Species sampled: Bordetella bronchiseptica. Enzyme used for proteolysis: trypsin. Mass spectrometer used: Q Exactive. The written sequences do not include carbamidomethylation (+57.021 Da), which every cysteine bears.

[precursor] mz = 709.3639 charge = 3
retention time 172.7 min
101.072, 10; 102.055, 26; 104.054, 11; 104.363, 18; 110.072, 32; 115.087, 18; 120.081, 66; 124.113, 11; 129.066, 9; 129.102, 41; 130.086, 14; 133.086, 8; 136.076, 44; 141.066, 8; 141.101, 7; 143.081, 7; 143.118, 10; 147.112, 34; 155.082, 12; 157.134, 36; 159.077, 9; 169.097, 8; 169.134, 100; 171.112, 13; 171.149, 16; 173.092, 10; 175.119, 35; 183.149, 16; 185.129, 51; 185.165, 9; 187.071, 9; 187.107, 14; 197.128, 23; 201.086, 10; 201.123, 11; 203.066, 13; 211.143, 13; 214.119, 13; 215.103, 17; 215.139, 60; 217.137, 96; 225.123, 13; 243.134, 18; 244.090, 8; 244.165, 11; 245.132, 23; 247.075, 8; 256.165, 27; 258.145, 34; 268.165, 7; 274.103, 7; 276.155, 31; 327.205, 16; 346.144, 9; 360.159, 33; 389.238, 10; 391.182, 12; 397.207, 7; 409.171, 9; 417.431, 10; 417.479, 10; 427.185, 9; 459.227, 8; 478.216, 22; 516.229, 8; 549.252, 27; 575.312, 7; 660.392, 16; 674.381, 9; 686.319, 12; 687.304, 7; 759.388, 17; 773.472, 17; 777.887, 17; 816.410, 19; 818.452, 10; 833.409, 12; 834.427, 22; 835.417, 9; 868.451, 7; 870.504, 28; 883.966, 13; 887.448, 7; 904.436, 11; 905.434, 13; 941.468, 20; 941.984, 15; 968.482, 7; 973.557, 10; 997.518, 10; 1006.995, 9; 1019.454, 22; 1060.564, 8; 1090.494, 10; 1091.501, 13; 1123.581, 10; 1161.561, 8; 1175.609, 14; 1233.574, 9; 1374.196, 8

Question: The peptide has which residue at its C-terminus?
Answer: Lysine, i.e. K.

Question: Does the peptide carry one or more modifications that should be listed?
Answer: No modifications to list.

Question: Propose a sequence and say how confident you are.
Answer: IMDVLGRPIDEAGPIASDEK (0.99)

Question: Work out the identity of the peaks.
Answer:
imm E	102.055
imm M	104.054
y1-H2O	129.102
y1-NH3	130.086
y1	147.112
a2	217.137
b2	245.132
y2-H2O	258.145
int(GPI)	268.165
int(ASD)	274.103
y2	276.155
int(MDV)	346.144
b3	360.159
y3	391.182
b4	459.227
y4	478.216
y5	549.252
y7	759.388
y15^2+	777.887
y8	816.410
y16^2+	834.427
b17^2+	868.451
y17^2+	883.966
y9	887.448
y18^2+	941.468
y19^2+	1006.995
Probably mixed in: ELSDAEITAVIEK, charge 2, m/z 709.37; its peaks: b2 243.134, y3 389.238, b5 516.229, y6 660.392, y7 773.472, y9 973.557, y11 1175.609